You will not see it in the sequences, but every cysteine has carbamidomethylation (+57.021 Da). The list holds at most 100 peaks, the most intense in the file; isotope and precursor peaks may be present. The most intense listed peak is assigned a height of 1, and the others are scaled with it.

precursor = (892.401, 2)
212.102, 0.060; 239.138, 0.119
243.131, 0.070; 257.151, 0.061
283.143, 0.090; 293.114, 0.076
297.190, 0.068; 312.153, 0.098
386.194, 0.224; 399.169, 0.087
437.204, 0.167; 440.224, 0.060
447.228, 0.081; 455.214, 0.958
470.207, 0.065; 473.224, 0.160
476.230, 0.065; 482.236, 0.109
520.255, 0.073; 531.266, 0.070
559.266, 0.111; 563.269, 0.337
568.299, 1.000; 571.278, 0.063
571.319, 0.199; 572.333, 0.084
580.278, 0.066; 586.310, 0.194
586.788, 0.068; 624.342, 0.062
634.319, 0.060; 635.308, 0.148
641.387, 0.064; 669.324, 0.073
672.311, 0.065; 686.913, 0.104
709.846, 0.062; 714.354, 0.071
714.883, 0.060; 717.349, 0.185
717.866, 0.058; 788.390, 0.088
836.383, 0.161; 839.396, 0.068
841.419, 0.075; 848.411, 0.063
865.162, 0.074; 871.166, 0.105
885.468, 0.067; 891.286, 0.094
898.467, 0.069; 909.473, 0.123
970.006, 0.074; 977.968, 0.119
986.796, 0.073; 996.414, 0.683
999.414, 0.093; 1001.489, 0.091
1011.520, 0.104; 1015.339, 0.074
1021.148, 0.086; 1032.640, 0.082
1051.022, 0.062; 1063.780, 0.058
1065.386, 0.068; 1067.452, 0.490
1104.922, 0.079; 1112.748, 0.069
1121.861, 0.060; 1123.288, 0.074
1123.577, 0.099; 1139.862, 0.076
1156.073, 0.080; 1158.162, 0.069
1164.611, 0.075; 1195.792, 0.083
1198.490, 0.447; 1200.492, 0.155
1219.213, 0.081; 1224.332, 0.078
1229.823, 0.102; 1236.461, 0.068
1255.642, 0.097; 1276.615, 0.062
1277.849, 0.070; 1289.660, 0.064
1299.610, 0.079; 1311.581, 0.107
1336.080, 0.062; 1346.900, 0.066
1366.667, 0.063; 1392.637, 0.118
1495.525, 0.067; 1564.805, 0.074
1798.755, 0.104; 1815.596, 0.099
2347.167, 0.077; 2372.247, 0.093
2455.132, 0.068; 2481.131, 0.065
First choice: [+42.0106]-TLESIMACCLSEEAK - 99%
Mods: acetylation on the N-terminus | Chemical formula: C72H122N18O28S3 | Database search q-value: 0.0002 | Species: Homo sapiens | Observed mass: 1782.787 Da
Fragment assignments: 476.230 y_4, 563.269 y_5, 836.383 y_7, 996.414 y_8, 1067.452 y_9, 1198.490 y_10, 1311.581 y_11, 257.151 b_2, 386.194 b_3, 473.224 b_4, 586.310 b_5, 717.349 b_6, 788.390 b_7, 239.138 b_2-H2O, 455.214 b_4-H2O, 568.299 b_5-H2O

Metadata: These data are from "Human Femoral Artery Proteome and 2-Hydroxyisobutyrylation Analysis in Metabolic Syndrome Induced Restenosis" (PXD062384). Species: Homo sapiens. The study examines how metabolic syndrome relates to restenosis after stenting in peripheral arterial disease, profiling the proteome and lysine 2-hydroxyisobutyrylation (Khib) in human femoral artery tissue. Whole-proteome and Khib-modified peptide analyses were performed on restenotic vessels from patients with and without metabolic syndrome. Proteins were subjected to digestion with trypsin. MS used: timsTOF Pro. Fragments with a clear isotope pattern were recalculated as singly charged ions.